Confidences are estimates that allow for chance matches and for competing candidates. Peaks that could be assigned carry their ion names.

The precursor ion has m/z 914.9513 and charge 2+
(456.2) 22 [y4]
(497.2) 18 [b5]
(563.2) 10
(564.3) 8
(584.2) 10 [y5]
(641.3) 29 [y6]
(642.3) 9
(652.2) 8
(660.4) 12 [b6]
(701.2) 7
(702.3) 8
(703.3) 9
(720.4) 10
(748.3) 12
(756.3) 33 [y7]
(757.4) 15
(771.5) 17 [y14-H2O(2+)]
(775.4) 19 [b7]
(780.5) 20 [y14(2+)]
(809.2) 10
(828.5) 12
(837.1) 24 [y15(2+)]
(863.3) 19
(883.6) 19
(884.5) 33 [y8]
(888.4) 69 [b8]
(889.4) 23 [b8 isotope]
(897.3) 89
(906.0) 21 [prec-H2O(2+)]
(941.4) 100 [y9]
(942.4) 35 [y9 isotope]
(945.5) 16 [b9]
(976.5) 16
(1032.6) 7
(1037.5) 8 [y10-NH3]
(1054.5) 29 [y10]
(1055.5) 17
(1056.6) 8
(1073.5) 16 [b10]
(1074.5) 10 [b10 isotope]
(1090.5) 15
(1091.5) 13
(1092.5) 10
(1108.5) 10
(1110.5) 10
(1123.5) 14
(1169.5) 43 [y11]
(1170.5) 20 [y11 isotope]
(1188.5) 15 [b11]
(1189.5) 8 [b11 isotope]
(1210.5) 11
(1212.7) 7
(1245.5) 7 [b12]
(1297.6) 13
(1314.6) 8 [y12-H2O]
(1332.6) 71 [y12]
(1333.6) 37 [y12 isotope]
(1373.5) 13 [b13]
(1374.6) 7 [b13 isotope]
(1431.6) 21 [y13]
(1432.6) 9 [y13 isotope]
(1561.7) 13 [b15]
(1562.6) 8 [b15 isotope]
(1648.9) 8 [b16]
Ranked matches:
1) GVIQVYDLGQDGQGMSR[Label:13C(6)] (secure, 99%)
Modifications: a heavy SILAC label on R17
Elemental formula: C70[13C]6H123N23O27S
Monoisotopic mass: 1827.8881 Da
Share of listed intensity explained: 68%
Cleavages seen: 14 of 16
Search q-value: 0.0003
Measured neutral mass: 1827.888 Da
Order not shown by the fragments: G1-V2, G14-M15

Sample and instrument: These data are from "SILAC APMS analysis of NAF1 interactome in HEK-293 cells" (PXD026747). The sample under study is from Homo sapiens. Digestion was done with trypsin. Instrument of acquisition: LTQ Orbitrap Elite. Fragment m/z values are accurate only to about 0.5.